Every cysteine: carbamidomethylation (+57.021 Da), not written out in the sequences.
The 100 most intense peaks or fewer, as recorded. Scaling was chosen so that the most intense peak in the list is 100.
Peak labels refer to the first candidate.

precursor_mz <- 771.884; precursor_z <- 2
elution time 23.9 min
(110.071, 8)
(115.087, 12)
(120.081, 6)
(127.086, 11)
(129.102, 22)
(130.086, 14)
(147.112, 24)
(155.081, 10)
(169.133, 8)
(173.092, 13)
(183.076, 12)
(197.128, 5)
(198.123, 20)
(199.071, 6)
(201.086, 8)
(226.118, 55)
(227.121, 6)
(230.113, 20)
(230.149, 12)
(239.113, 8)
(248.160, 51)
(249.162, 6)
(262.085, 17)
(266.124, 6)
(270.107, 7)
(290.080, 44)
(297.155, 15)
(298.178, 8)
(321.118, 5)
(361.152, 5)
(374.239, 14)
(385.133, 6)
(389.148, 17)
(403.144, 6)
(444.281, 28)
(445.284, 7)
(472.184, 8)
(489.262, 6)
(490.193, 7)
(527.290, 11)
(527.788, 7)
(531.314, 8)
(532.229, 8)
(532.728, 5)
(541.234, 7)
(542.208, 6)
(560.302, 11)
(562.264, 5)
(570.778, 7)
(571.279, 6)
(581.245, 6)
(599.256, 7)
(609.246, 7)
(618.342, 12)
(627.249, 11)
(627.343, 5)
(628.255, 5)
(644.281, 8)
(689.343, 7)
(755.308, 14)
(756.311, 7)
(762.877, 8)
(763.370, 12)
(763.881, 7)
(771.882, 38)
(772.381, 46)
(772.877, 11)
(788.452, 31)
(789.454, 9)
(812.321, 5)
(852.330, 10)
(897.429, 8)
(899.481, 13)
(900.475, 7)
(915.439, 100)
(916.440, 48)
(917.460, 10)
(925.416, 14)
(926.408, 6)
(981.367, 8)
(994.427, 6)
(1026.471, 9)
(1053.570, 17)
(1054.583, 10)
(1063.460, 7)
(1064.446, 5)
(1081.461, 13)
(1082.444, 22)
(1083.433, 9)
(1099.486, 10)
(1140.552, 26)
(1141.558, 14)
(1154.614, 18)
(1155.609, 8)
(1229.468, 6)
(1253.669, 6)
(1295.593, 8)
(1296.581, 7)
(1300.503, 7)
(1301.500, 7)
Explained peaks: 147.112 -> y1 +K; 248.160 -> y2 +T; 444.281 -> y4 +PV; 531.314 -> y5 +S; 618.342 -> y6 +S; 788.452 -> y8 +GL; 1053.570 -> y10 +HQ; 527.290 -> y10^2+; 1154.614 -> y11 +T; 1253.669 -> y12 +V; 627.343 -> y12^2+; 290.080 -> b2 +CE; 389.148 -> b3 +V; 490.193 -> b4 +T; 627.249 -> b5 +H; 755.308 -> b6 +Q; 812.321 -> b7 +G; 925.416 -> b8 +L; 1099.486 -> b10 +SS; 1295.593 -> b12 +PV; 129.102 -> y1-H2O; 130.086 -> y1-NH3; 230.149 -> y2-H2O; 899.481 -> y9-NH3; 472.184 -> b4-H2O; 609.246 -> b5-H2O; 994.427 -> b9-H2O; 1081.461 -> b10-H2O; 1082.444 -> b10-NH3; 541.234 -> b10-H2O^2+; 262.085 -> a2; 361.152 -> a3; 599.256 -> a5; 762.877 -> precursor-H2O^2+; 763.370 -> precursor-NH3^2+; 771.882 -> precursor^2+; 169.133 -> int(PV-CO); 197.128 -> int(PV); 239.113 -> int(TH); 266.124 -> int(HQ); 298.178 -> int(PVT); 110.071 -> imm(H); 249.162 -> y2 M+1; 445.284 -> y4 M+1; 527.788 -> y10^2+ M+1; 628.255 -> b5 M+1; 756.311 -> b6 M+1; 772.381 -> precursor^2+ M+1; 772.877 -> precursor^2+ M+2; 789.454 -> y8 M+1; 1155.609 -> y11 M+1
Peptide matches:
* CEVTHQGLSSPVTK, confident, 99%
Elemental formula: C64H107N19O23S
Backbone bonds with an ion: 11 of 13
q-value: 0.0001

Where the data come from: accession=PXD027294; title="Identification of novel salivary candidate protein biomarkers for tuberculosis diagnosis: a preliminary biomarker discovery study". Sample organism: Homo sapiens. Recorded for this sample: material: saliva. Digested with trypsin. Fragmentation: HCD; instrument: Q Exactive.